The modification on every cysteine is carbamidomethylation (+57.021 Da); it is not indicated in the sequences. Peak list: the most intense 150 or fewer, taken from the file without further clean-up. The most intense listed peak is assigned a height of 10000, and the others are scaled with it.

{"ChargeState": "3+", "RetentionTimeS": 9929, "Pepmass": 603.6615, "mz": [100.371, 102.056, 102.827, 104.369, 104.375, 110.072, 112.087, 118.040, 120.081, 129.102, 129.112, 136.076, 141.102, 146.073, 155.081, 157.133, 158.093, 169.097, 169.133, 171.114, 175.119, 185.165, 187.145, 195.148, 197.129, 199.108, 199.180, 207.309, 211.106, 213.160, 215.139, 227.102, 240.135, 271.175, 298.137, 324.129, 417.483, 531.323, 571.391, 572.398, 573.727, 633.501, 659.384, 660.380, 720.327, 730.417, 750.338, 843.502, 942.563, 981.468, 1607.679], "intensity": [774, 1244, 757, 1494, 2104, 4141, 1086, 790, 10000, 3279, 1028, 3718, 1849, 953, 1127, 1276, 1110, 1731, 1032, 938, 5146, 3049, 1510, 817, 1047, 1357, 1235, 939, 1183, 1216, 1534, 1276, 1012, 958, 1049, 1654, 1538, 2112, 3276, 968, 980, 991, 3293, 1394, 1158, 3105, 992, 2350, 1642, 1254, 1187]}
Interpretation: APEVGEHFVLAGAAATLR
Confidence in the match: almost certain, 99%
Other candidates: nothing close
PTMs: none | Elemental formula: C81H129N23O24 | Precursor mass error: +2.5 ppm | Share of listed intensity explained: 61% | Bond coverage: 9 of 17 | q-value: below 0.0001 | Protein: Gamma-glutamyltransferase (L490_4043, A0ABR4RI16) | Neutral mass: 1807.963 Da
Explained peaks: {"102.06": "immonium E", "110.07": "immonium H", "112.09": "immonium R-NH3", "120.08": "immonium F", "129.11": "immonium R", "141.10": "a2+", "158.09": "y1-NH3+", "169.10": "b2+", "175.12": "y1+", "185.17": "internal-VL-CO", "187.15": "internal-TL-CO", "197.13": "internal-TL-H2O", "199.11": "internal-PE-CO", "213.16": "internal-VL", "215.14": "internal-TL", "227.10": "internal-PE", "271.18": "y2-NH3+", "298.14": "b3+", "324.13": "internal-GEH", "531.32": "y5+", "659.38": "y7+", "720.33": "b7+", "730.42": "y8+", "843.50": "y9+", "942.56": "y10+"}

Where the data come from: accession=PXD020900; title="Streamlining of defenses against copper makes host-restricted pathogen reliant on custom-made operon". Organism(s): Bordetella bronchiseptica. The sample: material: cells; medium: Stainer-Scholte medium. Cleavage enzyme: trypsin. For these measurements the instrument was Q Exactive.